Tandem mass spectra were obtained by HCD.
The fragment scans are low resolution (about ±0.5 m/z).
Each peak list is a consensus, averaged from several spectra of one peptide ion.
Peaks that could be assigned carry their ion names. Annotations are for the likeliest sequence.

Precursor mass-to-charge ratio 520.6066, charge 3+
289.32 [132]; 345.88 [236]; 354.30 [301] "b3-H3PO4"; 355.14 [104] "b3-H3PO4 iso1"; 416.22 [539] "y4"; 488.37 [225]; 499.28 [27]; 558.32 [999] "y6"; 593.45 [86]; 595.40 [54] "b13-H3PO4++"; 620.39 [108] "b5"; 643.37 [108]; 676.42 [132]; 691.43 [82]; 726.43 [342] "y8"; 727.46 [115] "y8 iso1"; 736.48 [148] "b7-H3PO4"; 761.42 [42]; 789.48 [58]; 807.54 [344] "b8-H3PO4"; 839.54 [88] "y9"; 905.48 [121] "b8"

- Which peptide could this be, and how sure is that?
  {"RKS(ph)PATIAPAAGSPR": 0.95}

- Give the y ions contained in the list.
  y4, y6, y8 and y9.

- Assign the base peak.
  The signal at m/z 558.32 corresponds to y6, namely the last 6 residues (AAGSPR), charge 1+.

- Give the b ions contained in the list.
  b5 and b8.

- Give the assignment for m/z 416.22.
  It is y4 at m/z 416.22: the last 4 residues (GSPR), charge 1+.